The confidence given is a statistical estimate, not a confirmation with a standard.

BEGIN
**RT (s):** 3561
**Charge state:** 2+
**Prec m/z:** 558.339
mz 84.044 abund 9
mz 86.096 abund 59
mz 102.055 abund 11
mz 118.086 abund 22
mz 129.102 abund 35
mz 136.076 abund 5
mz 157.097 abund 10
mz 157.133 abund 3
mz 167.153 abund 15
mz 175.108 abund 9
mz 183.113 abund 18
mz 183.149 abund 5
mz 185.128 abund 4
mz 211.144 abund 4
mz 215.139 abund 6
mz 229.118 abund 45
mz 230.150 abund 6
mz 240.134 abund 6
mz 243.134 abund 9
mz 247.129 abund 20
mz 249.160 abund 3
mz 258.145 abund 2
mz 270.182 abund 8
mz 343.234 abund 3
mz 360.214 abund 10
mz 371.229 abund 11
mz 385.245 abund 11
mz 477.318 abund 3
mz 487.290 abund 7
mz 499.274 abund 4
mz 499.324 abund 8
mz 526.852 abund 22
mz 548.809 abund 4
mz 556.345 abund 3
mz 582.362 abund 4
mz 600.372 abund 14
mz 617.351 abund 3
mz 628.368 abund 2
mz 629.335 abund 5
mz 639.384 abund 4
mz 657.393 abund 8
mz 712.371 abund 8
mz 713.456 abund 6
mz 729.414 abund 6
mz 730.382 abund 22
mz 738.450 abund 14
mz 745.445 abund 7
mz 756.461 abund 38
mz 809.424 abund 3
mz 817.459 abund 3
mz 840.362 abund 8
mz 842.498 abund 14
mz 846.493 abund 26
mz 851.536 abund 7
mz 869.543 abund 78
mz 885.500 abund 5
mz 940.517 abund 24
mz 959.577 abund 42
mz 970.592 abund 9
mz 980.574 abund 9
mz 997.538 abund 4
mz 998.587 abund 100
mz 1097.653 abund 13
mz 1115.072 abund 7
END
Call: GVITKGTVIEV
Estimated confidence: secure, 99%
Formula: C50H90N12O16
Bonds covered: 9 of 10
From protein: Ribosome biogenesis protein NSA2 homolog (NSA2, O95478)
Protein positions: 212-222
Organism: Homo sapiens
Order taken from the database: G1-V2
Assignments: 118.086 (y1), 247.129 (y2), 360.214 (y3), 617.351 (y6), 745.445 (y7), 846.493 (y8), 959.577 (y9), 157.097 (b2), 270.182 (b3), 371.229 (b4), 499.324 (b5), 556.345 (b6), 657.393 (b7), 756.461 (b8), 869.543 (b9), 998.587 (b10), 229.118 (y2-H2O), 639.384 (b7-H2O), 738.450 (b8-H2O), 851.536 (b9-H2O), 980.574 (b10-H2O), 129.102 (a2), 343.234 (a4), 970.592 (a10), 215.139 (int(IT)), 230.150 (int(TK)), 240.134 (int(GTV-H2O)), 243.134 (int(IE)), 258.145 (int(GTV)), 84.044 (imm(E-H2O)), 86.096 (imm(L/I)), 102.055 (imm(E))

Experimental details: The sample analysed here came from Homo sapiens. The sample: run type: fraction series; strain: SK-N-MC expressing HLA-A*02:01; material: cells; health: Ewing sarcoma; treatment: untreated; extract: HLA class I peptides (bb7.2 immunoprecipitation); fraction: 10. Enzyme field: none; sample not digested. Note that the instrument was Orbitrap Fusion.